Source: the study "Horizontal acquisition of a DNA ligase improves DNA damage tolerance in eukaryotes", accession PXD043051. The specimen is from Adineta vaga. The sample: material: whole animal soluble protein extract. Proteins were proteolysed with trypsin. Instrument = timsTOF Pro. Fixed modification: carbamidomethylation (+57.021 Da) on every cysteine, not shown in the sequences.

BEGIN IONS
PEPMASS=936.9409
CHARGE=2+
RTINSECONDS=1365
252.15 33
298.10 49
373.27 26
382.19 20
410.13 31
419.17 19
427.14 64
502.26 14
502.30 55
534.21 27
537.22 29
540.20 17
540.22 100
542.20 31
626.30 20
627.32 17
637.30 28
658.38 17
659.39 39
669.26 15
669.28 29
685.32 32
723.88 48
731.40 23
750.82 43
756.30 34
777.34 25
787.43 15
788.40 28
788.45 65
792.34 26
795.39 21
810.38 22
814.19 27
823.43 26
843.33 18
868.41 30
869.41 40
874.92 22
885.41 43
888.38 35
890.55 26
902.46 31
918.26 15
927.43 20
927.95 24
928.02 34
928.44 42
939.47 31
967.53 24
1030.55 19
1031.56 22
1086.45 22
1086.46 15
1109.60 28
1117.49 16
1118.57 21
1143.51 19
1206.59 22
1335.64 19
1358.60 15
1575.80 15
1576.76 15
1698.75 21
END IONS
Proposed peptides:
1. HCEIESSKDEGVEVVR - 99%
Formula: C76H125N23O30S
Backbone bonds with an ion: 13 of 15
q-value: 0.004
Residues whose order the peaks leave open: G11-V12
Labelled peaks: {"b2+": 298.10, "b3+": 427.14, "y4+": 502.30, "b4+": 540.22, "y6+": 658.38, "b5+": 669.26, "y13++": 723.88, "b13++": 750.82, "b6+": 756.30, "y7+": 787.43, "y14++": 788.40, "b7+": 843.33, "y15++": 868.41, "y8+": 902.46, "precursor-H2O++": 927.95, "precursor-NH3++": 928.44, "y9+": 1030.55, "y9+ M+1": 1031.56, "b9+": 1086.45, "y14+": 1575.80, "b15+": 1698.75}